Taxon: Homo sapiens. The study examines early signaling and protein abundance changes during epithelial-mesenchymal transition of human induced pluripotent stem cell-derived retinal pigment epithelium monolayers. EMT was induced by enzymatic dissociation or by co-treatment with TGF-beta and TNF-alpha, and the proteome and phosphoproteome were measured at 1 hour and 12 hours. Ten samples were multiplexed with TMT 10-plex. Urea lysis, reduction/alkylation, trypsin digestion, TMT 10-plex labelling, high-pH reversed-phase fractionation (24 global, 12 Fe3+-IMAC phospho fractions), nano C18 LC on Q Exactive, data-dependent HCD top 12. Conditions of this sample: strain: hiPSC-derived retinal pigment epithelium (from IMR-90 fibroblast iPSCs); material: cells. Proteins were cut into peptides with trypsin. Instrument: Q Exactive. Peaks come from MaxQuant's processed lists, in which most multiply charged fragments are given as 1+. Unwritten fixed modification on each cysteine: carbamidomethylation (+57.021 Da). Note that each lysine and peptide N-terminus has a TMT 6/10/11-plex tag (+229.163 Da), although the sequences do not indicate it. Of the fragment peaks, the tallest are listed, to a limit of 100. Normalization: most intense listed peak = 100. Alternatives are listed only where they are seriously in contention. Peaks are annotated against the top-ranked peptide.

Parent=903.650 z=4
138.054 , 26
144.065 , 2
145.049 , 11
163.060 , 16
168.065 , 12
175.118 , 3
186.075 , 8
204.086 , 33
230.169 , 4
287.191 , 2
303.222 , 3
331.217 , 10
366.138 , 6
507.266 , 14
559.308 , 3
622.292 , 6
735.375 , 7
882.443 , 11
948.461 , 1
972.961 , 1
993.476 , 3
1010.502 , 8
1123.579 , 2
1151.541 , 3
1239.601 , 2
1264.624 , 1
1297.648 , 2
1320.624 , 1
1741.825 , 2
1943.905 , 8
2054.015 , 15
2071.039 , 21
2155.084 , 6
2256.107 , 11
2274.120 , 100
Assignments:
175.118: y1
507.266: y4
622.292: y5
735.375: y6
882.443: y7
1010.502: y8
1123.579: y9
1297.648: y11
331.217: b1
559.308: b3
948.461: b7
993.476: y8-NH3
303.222: a1
138.054: HexNAc fragment
144.065: HexNAc fragment
168.065: HexNAc-2H2O
186.075: HexNAc-H2O
204.086: HexNAc
366.138: HexHexNAc
2071.039: Y0
2274.120: Y1
230.169: whole tag
Matches:
  TPMTN(+1540.53)SSIQFLDNAFR, probability 0.90
Modifications: an N-glycan of composition HexNAc2Hex7 on N5 | Formula: C146[13C]4H240N25[15N]O73S | Backbone bonds with an ion: 10 of 15 | Protein: N-acetylglucosamine-6-sulfatase (GNS, P15586) | Residues: 275-290 | Species: Homo sapiens | Residues whose order the peaks leave open: P2-M3, T4-N5, N13-F15